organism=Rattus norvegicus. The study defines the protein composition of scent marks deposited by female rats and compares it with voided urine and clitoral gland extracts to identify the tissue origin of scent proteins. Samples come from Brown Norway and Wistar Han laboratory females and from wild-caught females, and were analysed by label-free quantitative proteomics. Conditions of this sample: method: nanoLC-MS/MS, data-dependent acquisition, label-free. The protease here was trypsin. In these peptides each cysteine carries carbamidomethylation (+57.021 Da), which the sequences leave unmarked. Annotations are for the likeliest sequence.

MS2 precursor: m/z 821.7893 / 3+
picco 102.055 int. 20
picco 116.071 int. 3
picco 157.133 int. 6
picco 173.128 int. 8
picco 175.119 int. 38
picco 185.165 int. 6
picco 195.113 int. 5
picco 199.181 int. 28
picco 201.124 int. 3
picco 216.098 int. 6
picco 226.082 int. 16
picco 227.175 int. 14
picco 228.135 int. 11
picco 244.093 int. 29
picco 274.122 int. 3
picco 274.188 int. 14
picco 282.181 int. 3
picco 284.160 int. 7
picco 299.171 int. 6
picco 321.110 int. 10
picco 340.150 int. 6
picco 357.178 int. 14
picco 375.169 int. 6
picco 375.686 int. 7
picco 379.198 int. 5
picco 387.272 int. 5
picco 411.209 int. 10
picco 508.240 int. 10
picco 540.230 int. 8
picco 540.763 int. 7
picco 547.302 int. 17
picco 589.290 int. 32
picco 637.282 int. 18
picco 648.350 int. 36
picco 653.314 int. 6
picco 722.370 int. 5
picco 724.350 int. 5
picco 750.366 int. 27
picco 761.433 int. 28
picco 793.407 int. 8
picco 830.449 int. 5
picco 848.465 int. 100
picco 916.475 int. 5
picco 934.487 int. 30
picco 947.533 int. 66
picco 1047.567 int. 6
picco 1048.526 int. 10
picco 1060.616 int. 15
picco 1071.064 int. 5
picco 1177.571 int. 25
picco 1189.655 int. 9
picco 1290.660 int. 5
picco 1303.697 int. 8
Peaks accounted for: Imm-E at 102.055; SL-CO internal at 173.128; y1 at 175.119; PP internal at 195.113; a2 at 199.181; SL internal at 201.124; NE-CO internal at 216.098; NE-H2O internal at 226.082; b2 at 227.175; LN internal at 228.135; NE internal at 244.093; CL internal at 274.122; y2 at 274.188; ALN internal at 299.171; LNE internal at 357.178; LTC internal at 375.169; PPPS internal at 379.198; y3 at 387.272; PPPSE internal at 508.240; PPSEE internal at 540.230; y4 at 547.302; PPPSEE internal at 637.282; y5 at 648.350; PPSEEL internal at 653.314; y6 at 761.433; y7-H2O at 830.449; y7 at 848.465; y8 at 947.533; b10 at 1047.567; y9 at 1060.616; y10 at 1189.655; y11 at 1303.697
Best hit: LLPPPSEELALNELVSLTCLVR (confidence 0.95)
Molecular formula: C110H187N27O34S
Backbone bonds with an ion: 13 of 21
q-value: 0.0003
Neutral mass: 2462.346 Da
Specificity: one end was not made by the enzyme